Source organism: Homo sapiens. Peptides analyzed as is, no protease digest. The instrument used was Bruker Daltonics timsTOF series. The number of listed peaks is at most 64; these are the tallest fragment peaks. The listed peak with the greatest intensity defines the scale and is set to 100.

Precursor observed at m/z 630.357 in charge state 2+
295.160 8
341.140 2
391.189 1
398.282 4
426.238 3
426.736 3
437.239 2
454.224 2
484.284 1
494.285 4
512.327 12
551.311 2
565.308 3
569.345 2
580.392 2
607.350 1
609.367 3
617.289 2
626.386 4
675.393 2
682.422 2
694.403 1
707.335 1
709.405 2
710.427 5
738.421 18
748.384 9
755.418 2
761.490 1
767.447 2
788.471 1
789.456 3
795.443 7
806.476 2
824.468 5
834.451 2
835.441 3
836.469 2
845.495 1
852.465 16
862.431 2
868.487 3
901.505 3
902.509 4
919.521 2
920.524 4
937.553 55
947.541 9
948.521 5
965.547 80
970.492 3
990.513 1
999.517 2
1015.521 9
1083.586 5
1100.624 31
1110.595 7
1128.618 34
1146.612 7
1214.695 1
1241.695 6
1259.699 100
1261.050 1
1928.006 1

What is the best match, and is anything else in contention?
RIKNPEGGLYL
Match confidence: almost certain

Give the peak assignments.
y(2)+ (295.160), int NPE (341.140), int GGLY (391.189), b(3)+ (398.282), b(8)++ (426.736), int PEGGL (454.224), b(4)+ (512.327), int PEGGLY (617.289), a(6)+ (710.427), b(6)+ (738.421), y(7)+ (748.384), a(7)+ (767.447), b(7)+ (795.443), a(8)+ (824.468), b(8)-H2O+ (834.451), b(8)-NH3+ (835.441), b(8)+ (852.465), y(8)+ (862.431), a(9)+ (937.553), b(9)-H2O+ (947.541), b(9)-NH3+ (948.521), b(9)+ (965.547), y(9)+ (990.513), a(10)+ (1100.624), b(10)-H2O+ (1110.595), b(10)+ (1128.618), prec+ (1259.699)

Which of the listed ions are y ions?
y2, y7, y8 and y9.

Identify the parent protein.
NADPH oxidase 2 (CYBB, P04839), residues 159 to 169.

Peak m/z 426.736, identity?
Peak m/z 426.736 -> b(8)++: the first 8 residues (RIKNPEGG), charge 2+.